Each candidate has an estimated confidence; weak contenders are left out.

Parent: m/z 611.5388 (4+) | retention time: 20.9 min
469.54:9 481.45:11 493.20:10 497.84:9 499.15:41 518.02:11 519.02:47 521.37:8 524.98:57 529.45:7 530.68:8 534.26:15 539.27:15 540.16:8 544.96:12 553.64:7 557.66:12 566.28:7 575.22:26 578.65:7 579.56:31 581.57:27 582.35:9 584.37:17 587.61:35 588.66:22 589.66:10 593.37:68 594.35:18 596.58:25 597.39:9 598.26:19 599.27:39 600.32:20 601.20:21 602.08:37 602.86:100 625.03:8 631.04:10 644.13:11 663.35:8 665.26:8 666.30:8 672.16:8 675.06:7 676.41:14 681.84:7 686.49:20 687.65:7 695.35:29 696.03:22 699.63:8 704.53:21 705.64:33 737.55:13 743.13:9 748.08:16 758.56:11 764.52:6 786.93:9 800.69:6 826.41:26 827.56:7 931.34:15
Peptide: ESLSHEEHPHSHPLYGHGVC[+57.0215]K[+6.0201] (0.99)
Modified residues: carbamidomethylation on C20 and a heavy SILAC label on K21; Calculated mass: 2442.1231 Da; Precursor mass error: +1.2 ppm; Backbone bonds with an ion: 7 of 20; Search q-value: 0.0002; From protein: Forkhead box protein P1 (Foxp1, P58462); Taxon: Mus musculus; Residues whose order the peaks leave open: E1-L3, S4-H8, P9-H10, P13-L14, G16-K21
Fragment matches: 519.02: y9 2+, 499.15: y13 3+, 587.61: y10 2+, 705.64: y18 3+, 826.41: y7, 704.53: b12 2+, 748.08: y13 2+, 631.04: y11 2+, 663.35: y6, 665.26: b6-H2O, 827.56: y7 13C

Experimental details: In terms of species, the sample is from Mus musculus. Proteins were digested with trypsin. For these measurements the instrument was LTQ Orbitrap. The fragment scans are low resolution (about ±0.5 m/z).